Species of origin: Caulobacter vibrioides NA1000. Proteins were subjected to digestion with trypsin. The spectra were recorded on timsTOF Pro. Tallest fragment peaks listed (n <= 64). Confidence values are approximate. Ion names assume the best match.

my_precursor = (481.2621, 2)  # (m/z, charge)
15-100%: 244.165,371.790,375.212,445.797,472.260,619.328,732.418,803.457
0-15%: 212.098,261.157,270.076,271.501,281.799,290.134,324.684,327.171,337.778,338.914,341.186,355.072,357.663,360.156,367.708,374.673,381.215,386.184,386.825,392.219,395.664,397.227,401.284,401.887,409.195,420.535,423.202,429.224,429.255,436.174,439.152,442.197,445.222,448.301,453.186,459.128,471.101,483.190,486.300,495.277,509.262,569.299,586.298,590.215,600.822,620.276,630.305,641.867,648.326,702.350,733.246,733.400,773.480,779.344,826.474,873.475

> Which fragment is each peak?
244.165 is y2+ | 375.212 is y3+ | 472.260 is y4+ | 619.328 is y5+ | 732.418 is y6+ | 803.457 is y7+ | 873.475 is y8-NH3+ | 569.299 is b6-H2O+ | 429.255 is internal-ALFP

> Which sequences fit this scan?
ASALFPMPK
Est. probability: 99%

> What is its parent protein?
Undecaprenyl-phosphate beta-N-acetyl-D-fucosaminephosphotransferase (CCNA_01553, A0A0H3C8D9), residues 46 to 54.